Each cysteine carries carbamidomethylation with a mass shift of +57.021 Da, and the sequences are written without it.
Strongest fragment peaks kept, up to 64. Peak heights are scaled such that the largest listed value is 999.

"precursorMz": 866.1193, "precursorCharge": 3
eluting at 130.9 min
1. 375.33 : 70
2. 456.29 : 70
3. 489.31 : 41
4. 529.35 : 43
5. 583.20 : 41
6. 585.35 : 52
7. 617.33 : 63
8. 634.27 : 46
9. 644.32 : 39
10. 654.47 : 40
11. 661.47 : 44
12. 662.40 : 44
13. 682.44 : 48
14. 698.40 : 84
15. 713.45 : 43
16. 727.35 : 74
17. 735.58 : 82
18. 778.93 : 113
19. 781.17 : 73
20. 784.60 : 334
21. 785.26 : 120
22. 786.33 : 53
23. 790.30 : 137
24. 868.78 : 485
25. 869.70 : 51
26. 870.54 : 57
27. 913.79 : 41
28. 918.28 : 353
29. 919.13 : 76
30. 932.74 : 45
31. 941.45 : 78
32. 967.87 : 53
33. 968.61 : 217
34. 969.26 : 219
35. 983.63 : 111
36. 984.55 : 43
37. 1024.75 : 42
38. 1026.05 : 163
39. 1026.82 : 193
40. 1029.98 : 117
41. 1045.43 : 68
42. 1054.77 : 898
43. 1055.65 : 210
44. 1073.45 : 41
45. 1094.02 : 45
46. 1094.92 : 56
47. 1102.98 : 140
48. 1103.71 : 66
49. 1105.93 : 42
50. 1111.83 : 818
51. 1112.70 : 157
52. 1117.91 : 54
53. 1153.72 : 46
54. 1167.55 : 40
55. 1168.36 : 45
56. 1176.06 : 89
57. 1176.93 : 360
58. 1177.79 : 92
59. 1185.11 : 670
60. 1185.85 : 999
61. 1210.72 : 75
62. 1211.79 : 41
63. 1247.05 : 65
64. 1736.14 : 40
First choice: NIFNGDTVPSVELGVALTAIEN[Deamidated]GHK, probability 95%
Molecular formula: C114H182N30O39; Mass error: +6.9 ppm; Backbone bonds with an ion: 16 of 24; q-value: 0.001; Protein: Fused isobutyryl-CoA mutase (icmF, Q6MLZ8); Protein positions: 155-179; Species: Bdellovibrio bacteriovorus; Precursor neutral mass: 2595.336 Da
Ions assigned:
1. 375.33 : 70 b3
2. 456.29 : 70 y4
3. 489.31 : 41 b4
4. 529.35 : 43 b5-NH3
5. 583.20 : 41 ?
6. 585.35 : 52 y5
7. 617.33 : 63 ?
8. 634.27 : 46 ?
9. 644.32 : 39 b6-NH3
10. 654.47 : 40 ?
11. 661.47 : 44 b6
12. 662.40 : 44 y13^2
13. 682.44 : 48 ?
14. 698.40 : 84 y6
15. 713.45 : 43 b14-H2O^2
16. 727.35 : 74 ?
17. 735.58 : 82 y22-H2O^3
18. 778.93 : 113 ?
19. 781.17 : 73 ?
20. 784.60 : 334 y23-H2O^3
21. 785.26 : 120 ?
22. 786.33 : 53 ?
23. 790.30 : 137 ?
24. 868.78 : 485 y17^2
25. 869.70 : 51 ?
26. 870.54 : 57 y8
27. 913.79 : 41 ?
28. 918.28 : 353 y18^2
29. 919.13 : 76 ?
30. 932.74 : 45 ?
31. 941.45 : 78 ?
32. 967.87 : 53 ?
33. 968.61 : 217 y19^2
34. 969.26 : 219 ?
35. 983.63 : 111 y9
36. 984.55 : 43 y9+i
37. 1024.75 : 42 ?
38. 1026.05 : 163 y20^2
39. 1026.82 : 193 ?
40. 1029.98 : 117 ?
41. 1045.43 : 68 b10
42. 1054.77 : 898 y10 or y21^2
43. 1055.65 : 210 ?
44. 1073.45 : 41 ?
45. 1094.02 : 45 ?
46. 1094.92 : 56 ?
47. 1102.98 : 140 y22-H2O^2 or y22-NH3^2
48. 1103.71 : 66 ?
49. 1105.93 : 42 ?
50. 1111.83 : 818 y22^2
51. 1112.70 : 157 ?
52. 1117.91 : 54 ?
53. 1153.72 : 46 y11
54. 1167.55 : 40 ?
55. 1168.36 : 45 ?
56. 1176.06 : 89 y23-H2O^2
57. 1176.93 : 360 ?
58. 1177.79 : 92 ?
59. 1185.11 : 670 y23^2
60. 1185.85 : 999 ?
61. 1210.72 : 75 y12
62. 1211.79 : 41 y12+i
63. 1247.05 : 65 ?
64. 1736.14 : 40 y17

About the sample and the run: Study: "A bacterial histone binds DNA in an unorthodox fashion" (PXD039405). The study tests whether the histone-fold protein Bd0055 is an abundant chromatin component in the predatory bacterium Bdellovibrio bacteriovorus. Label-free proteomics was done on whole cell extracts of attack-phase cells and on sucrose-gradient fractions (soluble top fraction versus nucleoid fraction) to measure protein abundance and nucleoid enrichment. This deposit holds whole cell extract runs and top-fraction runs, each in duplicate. The sample: organism: Bdellovibrio bacteriovorus; material: cells; extract: sucrose gradient top fraction (soluble cytosolic proteins); method: LTQ Orbitrap Velos, CID, 120 min stepped gradient. The peptides come from proteins digested with trypsin. Fragmentation | CID. Fragment tolerance: 0.5 m/z.